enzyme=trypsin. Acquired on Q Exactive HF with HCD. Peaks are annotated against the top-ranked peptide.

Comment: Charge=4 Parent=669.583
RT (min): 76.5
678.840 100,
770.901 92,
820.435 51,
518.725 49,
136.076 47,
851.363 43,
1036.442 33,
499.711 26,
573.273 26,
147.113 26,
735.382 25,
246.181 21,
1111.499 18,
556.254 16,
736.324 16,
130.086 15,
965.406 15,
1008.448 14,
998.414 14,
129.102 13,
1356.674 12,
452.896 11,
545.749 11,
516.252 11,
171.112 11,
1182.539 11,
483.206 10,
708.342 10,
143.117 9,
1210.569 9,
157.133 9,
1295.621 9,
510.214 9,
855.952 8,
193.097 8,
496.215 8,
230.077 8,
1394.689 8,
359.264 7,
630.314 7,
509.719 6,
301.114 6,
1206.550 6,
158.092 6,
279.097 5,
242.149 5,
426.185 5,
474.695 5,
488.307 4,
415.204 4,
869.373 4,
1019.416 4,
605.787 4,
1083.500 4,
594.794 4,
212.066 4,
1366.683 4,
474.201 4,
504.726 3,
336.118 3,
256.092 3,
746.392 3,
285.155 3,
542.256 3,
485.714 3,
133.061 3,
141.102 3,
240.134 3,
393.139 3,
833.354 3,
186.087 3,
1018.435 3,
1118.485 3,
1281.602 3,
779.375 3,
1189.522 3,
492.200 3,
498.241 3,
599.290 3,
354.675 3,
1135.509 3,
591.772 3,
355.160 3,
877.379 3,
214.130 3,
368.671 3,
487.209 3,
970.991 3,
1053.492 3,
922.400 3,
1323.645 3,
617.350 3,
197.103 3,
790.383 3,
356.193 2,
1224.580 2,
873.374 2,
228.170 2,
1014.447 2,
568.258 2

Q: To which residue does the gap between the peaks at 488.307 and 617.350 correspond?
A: That is a gap of 129.043, so it matches glutamate (E) (residue mass 129.043).

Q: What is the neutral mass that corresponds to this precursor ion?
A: Take the m/z, subtract 1.00728, multiply what remains by 4, and you get 2674.303 Da.

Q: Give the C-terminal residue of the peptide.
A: Lysine [K].

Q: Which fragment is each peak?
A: 147.113 y1+ | 246.181 y2+ | 359.264 y3+ | 488.307 y4+ | 617.350 y5+ | 746.392 y6+ | 594.794 y11++ | 630.314 y12++ | 1356.674 y13+ | 678.840 y13++ | 452.896 y13+++ | 735.382 y14++ | 770.901 y15++ | 820.435 y16++ | 855.952 y17++ | 214.130 b2+ | 415.204 b5+ | 516.252 b6+ | 573.273 b7+ | 368.671 b8++ | 851.363 b9+ | 426.185 b9++ | 965.406 b10+ | 483.206 b10++ | 1036.442 b11+ | 518.725 b11++ | 1135.509 b12+ | 568.258 b12++ | 1206.550 b13+ | 129.102 y1-H2O+ | 130.086 y1-NH3+ | 228.170 y2-H2O+ | 197.103 b2-NH3+ | 498.241 b6-H2O+ | 833.354 b9-H2O+ | 474.201 b10-H2O++ | 474.695 b10-NH3++ | 1018.435 b11-H2O+ | 1019.416 b11-NH3+ | 509.719 b11-H2O++ | 510.214 b11-NH3++ | 1118.485 b12-NH3+ | 1189.522 b13-NH3+ | 1008.448 a11+ | 143.117 internal AV-CO | 158.092 internal NA-CO | 171.112 internal AV | 186.087 internal NA | 230.077 internal DN | 242.149 internal AVA | 279.097 internal YD | 285.155 internal NAV | 301.114 internal DNA | 336.118 internal GYD | 356.193 internal NAVA | 393.139 internal YDN | 136.076 imm(Y)

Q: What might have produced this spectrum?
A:
- GRGGSTGYDNAVALPAGGRGDEEELVK [0.99]

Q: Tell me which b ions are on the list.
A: b2, b5, b6, b7, b8, b9, b10, b11, b12 and b13.

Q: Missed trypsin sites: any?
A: 2 altogether: after R2 and R19.

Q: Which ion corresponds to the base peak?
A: It is y13++ at m/z 678.840: the last 13 residues (PAGGRGDEEELVK), charge 2+.